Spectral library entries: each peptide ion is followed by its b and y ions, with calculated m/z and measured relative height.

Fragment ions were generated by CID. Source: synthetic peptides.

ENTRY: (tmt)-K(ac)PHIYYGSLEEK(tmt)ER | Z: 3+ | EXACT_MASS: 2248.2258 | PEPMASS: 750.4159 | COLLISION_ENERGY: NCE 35
(1615.853,1) [y11]
(1502.769,4) [y10]
(1459.778,2) [b10]
(1339.706,4) [y9]
(1176.642,6) [y8]
(1130.620,1) [b7]
(1119.621,3) [y7]
(1038.064,16) [b13²⁺]
(1032.589,3) [y6]
(973.543,2) [b12²⁺]
(925.486,100) [y13²⁺]
(919.505,4) [y5]
(910.535,2) [b5]
(876.960,4) [y12²⁺]
(808.430,10) [y11²⁺]
(790.462,4) [y4]
(730.393,20) [b10²⁺]
(670.356,5) [y9²⁺]
(665.871,2) [b9²⁺]
(661.419,4) [y3]
(634.387,11) [b3]
(609.329,3) [b8²⁺]
(588.825,3) [y8²⁺]
(565.813,4) [b7²⁺]
(560.314,2) [y7²⁺]
(537.303,3) [b6²⁺]
(516.798,1) [y6²⁺]
(497.328,1) [b2]
(455.771,7) [b5²⁺]
(400.276,25) [b1]
(395.735,4) [y4²⁺]
(374.239,8) [b4²⁺]
(331.213,3) [y3²⁺]
(317.697,8) [b3²⁺]
(304.162,10) [y2]
$$$$

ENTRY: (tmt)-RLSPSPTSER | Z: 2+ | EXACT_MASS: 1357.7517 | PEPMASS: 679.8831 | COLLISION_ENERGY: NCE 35
(1184.647,100) [b9]
(1055.605,8) [b8]
(973.495,90) [y9]
(968.573,6) [b7]
(867.525,1) [b6]
(860.411,37) [y8]
(773.379,31) [y7]
(770.472,13) [b5]
(683.440,1) [b4]
(592.827,63) [b9²⁺]
(589.294,14) [y5]
(586.387,18) [b3]
(528.306,8) [b8²⁺]
(499.355,12) [b2]
(492.241,3) [y4]
(487.251,2) [y9²⁺]
(484.790,7) [b7²⁺]
(434.266,1) [b6²⁺]
(430.709,4) [y8²⁺]
(391.194,5) [y3]
(387.193,5) [y7²⁺]
(386.271,37) [b1]
(385.740,3) [b5²⁺]
(338.667,2) [y6²⁺]
(304.162,4) [y2]
$$$$

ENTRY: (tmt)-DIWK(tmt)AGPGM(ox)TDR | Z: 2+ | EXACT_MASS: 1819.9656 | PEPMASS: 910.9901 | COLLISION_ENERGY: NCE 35
(1646.861,38) [b11]
(1476.783,6) [y11]
(1430.787,1) [b9]
(1363.699,4) [y10]
(1226.730,1) [b7]
(1177.620,5) [y9]
(1129.677,9) [b6]
(1072.656,16) [b5]
(1001.618,14) [b4]
(823.934,22) [b11²⁺]
(820.362,12) [y8]
(749.325,10) [y7]
(738.895,100) [y11²⁺]
(715.897,1) [b9²⁺]
(692.303,6) [y6]
(682.353,3) [y10²⁺]
(644.361,3) [b3]
(595.250,3) [y5]
(589.313,2) [y9²⁺]
(538.229,1) [y4]
(458.281,4) [b2]
(391.194,1) [y3]
(345.197,9) [b1]
$$$$

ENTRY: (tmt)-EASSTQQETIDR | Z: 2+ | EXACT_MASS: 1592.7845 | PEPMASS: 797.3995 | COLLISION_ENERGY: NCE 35
(1419.680,100) [b11]
(1304.653,9) [b10]
(1235.586,66) [y11]
(1191.569,21) [b9]
(1164.549,44) [y10]
(1090.521,62) [b8]
(1077.517,30) [y9]
(990.485,21) [y8]
(961.479,34) [b7]
(889.437,11) [y7]
(833.420,44) [b6]
(761.379,13) [y6]
(705.362,24) [b5]
(633.320,10) [y5]
(604.314,23) [b4]
(517.282,31) [b3]
(504.278,48) [y4]
(430.250,33) [b2]
(403.230,6) [y3]
(359.213,48) [b1]
(290.146,3) [y2]
$$$$

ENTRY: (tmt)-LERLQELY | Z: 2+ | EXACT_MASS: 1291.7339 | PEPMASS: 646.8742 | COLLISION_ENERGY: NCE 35
(1111.667,3) [b7]
(998.583,7) [b6]
(950.494,10) [y7]
(869.541,5) [b5]
(821.452,8) [y6]
(741.482,3) [b4]
(628.398,12) [b3]
(556.337,100) [b7²⁺]
(552.266,2) [y4]
(499.795,92) [b6²⁺]
(472.297,18) [b2]
(435.274,11) [b5²⁺]
(371.245,2) [b4²⁺]
(343.254,9) [b1]
(295.165,3) [y2]
$$$$

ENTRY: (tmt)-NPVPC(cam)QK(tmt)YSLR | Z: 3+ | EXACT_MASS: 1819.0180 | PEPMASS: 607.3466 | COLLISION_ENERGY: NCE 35
(1282.734,3) [b7]
(1280.698,14) [y8]
(1023.615,1) [y6]
(925.476,1) [b6]
(895.556,2) [y5]
(823.460,30) [b10²⁺]
(797.418,7) [b5]
(766.918,23) [b9²⁺]
(738.913,100) [y10²⁺]
(723.402,13) [b8²⁺]
(690.387,4) [y9²⁺]
(641.871,26) [b7²⁺]
(640.853,62) [y8²⁺]
(592.326,9) [y7²⁺]
(540.334,26) [b3]
(538.298,4) [y4]
(512.311,10) [y6²⁺]
(448.282,1) [y5²⁺]
(441.266,6) [b2]
(375.235,2) [y3]
(344.213,35) [b1]
(288.203,1) [y2]
(188.121,1) [y3²⁺]
(175.119,3) [y1]
$$$$

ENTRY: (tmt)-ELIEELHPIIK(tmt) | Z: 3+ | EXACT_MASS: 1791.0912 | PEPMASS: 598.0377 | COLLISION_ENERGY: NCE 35
(1093.609,7) [b7]
(956.550,41) [b6]
(843.466,25) [b5]
(836.556,1) [y5]
(717.450,2) [y10²⁺]
(714.424,7) [b4]
(708.919,5) [b10²⁺]
(699.497,100) [y4]
(652.377,7) [b9²⁺]
(602.444,3) [y3]
(585.381,3) [b3]
(547.308,48) [b7²⁺]
(539.845,5) [y7²⁺]
(489.360,19) [y2]
(475.323,12) [y6²⁺]
(472.297,1) [b2]
(418.781,6) [y5²⁺]
(376.276,11) [y1]
(359.213,1) [b1]
(350.252,11) [y4²⁺]
$$$$

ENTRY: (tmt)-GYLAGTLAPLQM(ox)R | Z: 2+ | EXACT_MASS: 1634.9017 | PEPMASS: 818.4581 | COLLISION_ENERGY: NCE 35
(1461.797,6) [b12]
(1349.725,4) [y12]
(1314.762,8) [b11]
(1186.661,22) [y11]
(1073.619,24) [b9]
(1002.540,32) [y9]
(976.567,100) [b8]
(945.519,7) [y8]
(905.529,40) [b7]
(844.471,11) [y7]
(792.445,35) [b6]
(731.387,36) [y6]
(691.398,16) [b5]
(675.366,2) [y12²⁺]
(660.350,36) [y5]
(634.376,55) [b4]
(593.834,1) [y11²⁺]
(563.297,44) [y4]
(537.292,3) [y10²⁺]
(473.263,6) [y8²⁺]
(450.255,30) [b2]
(287.192,6) [b1]
$$$$

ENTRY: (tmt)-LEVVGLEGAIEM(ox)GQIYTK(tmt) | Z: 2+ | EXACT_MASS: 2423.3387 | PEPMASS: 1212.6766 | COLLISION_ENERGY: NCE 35
(1953.056,5) [y16]
(1948.030,12) [b16]
(1853.988,18) [y15]
(1784.967,13) [b15]
(1754.920,42) [y14]
(1697.898,7) [y13]
(1671.882,11) [b14]
(1584.814,25) [y12]
(1543.824,2) [b13]
(1486.802,12) [b12]
(1455.771,57) [y11]
(1398.750,11) [y10]
(1339.767,39) [b11]
(1327.713,28) [y9]
(1097.640,96) [b9]
(1085.586,25) [y7]
(1041.553,1) [y17²⁺]
(1026.603,25) [b8]
(977.032,2) [y16²⁺]
(969.582,100) [b7]
(938.551,35) [y6]
(927.498,5) [y15²⁺]
(881.529,6) [y5]
(877.963,4) [y14²⁺]
(849.453,2) [y13²⁺]
(840.539,60) [b6]
(753.471,16) [y4]
(728.389,9) [y11²⁺]
(727.455,38) [b5]
(670.434,62) [b4]
(640.387,49) [y3]
(571.365,42) [b3]
(477.323,18) [y2]
(472.297,40) [b2]
(376.276,19) [y1]
(343.254,2) [b1]
$$$$

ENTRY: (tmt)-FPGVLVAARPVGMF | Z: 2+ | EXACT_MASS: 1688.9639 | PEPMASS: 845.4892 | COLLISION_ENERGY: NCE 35
(1313.740,74) [y13]
(1216.687,4) [y12]
(1159.666,4) [y11]
(1140.709,1) [b9]
(1060.597,24) [y10]
(984.608,29) [b8]
(947.513,24) [y9]
(913.571,20) [b7]
(848.445,4) [y8]
(777.408,22) [y7]
(743.465,43) [b5]
(706.370,28) [y6]
(697.430,5) [b12²⁺]
(668.919,4) [b11²⁺]
(657.374,5) [y13²⁺]
(630.381,30) [b4]
(619.385,7) [b10²⁺]
(580.336,3) [y11²⁺]
(570.858,1) [b9²⁺]
(550.269,1) [y5]
(531.313,22) [b3]
(474.291,12) [b2]
(453.217,1) [y4]
(377.239,100) [b1]
$$$$

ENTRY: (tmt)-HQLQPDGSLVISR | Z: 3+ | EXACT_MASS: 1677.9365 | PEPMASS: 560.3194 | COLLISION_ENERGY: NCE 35
(1071.579,1) [y10]
(943.521,60) [y9]
(846.468,3) [y8]
(752.920,1) [b12²⁺]
(736.430,39) [b4]
(731.441,8) [y7]
(709.404,1) [b11²⁺]
(674.420,2) [y6]
(656.865,2) [y12²⁺]
(652.862,3) [b10²⁺]
(608.372,28) [b3]
(603.327,4) [b9²⁺]
(587.388,5) [y5]
(546.785,8) [b8²⁺]
(536.293,7) [y10²⁺]
(495.288,11) [b2]
(474.303,14) [y4]
(472.264,100) [y9²⁺]
(417.245,2) [b5²⁺]
(375.235,6) [y3]
(368.719,97) [b4²⁺]
(367.229,8) [b1]
(304.690,14) [b3²⁺]
(262.151,3) [y2]
(248.147,10) [b2²⁺]
$$$$